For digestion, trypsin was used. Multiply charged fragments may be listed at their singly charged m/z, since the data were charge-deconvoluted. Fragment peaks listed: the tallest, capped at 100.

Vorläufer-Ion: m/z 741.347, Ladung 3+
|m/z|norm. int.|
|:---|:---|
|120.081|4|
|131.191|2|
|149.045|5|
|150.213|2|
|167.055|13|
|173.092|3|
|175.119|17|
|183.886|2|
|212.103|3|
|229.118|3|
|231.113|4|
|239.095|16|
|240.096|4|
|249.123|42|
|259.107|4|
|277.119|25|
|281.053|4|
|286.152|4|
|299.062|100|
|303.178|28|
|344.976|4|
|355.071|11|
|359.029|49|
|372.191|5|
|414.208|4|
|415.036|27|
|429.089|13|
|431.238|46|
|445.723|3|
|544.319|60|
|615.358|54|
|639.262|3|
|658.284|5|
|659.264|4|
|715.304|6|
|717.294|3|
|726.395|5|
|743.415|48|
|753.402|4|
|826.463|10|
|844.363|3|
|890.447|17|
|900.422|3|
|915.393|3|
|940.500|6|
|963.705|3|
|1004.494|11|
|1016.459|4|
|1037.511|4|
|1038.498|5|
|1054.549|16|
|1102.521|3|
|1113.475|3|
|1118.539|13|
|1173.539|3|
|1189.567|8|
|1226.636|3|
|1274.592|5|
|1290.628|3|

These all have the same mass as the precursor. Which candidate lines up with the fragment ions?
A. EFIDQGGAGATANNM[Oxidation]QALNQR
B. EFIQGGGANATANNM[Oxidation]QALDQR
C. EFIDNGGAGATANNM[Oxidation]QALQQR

EFIDNGGAGATANNM[Oxidation]QALQQR, labeled C. Per candidate, the matched b and y ions number 3 for A, 3 for B and 13 for C.

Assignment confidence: 99%
Peaks accounted for: 544.319 [y4], 615.358 [y5], 743.415 [y6], 431.238 [y3], 249.123 [a2], 303.178 [y2], 277.119 [b2], 175.119 [y1], 890.447 [y7], 1118.539 [y9], 1004.494 [y8], 1189.567 [y10], 940.500 [y8-CH4SO], 715.304 [b7-H2O], 658.284 [b6-H2O], 726.395 [y6-NH3], 372.191 [b3-H2O], 286.152 [y2-NH3], 120.081 [Imm-F], 414.208 [y3-NH3], 659.264 [b6-NH3], 259.107 [b2-H2O], 229.118 [internal ID], 1290.628 [y11], 915.393 [b10-NH3], 173.092 [internal AT], 445.723 [y7^2+]